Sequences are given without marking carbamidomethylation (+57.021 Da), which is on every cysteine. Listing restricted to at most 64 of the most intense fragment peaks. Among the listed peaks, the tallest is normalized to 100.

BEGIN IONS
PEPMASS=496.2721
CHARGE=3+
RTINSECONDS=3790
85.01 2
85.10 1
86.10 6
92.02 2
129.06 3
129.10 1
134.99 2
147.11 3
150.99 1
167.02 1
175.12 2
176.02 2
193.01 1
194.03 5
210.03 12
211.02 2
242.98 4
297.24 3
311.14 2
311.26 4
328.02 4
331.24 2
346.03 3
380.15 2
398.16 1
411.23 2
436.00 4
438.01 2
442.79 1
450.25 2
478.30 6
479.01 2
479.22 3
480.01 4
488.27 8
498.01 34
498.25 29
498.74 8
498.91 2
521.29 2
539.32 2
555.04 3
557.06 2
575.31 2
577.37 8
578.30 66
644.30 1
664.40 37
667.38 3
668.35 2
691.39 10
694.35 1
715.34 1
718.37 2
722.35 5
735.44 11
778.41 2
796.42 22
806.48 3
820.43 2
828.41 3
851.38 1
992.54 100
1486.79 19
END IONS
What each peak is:
y1 +R 175.12
y3 +QF 450.25
y4 +A 521.29
y5 +G 578.30
y6 +L 691.39
y7 +E 820.43
b5 539.32
b6 +Q 667.38
b7 +E 796.42
b7-H2O 778.41
p 1486.79
imm L/I 86.10
Candidate: KPALEQELGAQFR (0.99)
Modified residues: none | Elemental formula: C66H107N19O20 | Calculated monoisotopic mass: 1485.7940 Da | Bonds covered: 7 of 12 | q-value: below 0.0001 | Measured neutral mass: 1485.794 Da

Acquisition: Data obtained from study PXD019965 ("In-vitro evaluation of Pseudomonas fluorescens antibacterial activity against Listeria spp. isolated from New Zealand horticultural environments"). Taxon: Pseudomonas fluorescens. Cultures grown 24 h in BHI broth, pelleted; whole-cell lysates urea-denatured, cysteines alkylated with iodoacetamide, trypsin digested; nanoLC-MS/MS on TripleTOF 6600 with information-dependent acquisition, ProteinPilot search against UniProt P. fluorescens. Sample conditions: material: cells; medium: BHI broth; time: 24 h growth; extract: whole-cell lysate, tryptic digest. Cleavage enzyme: trypsin. Instrument of acquisition: TripleTOF 6600.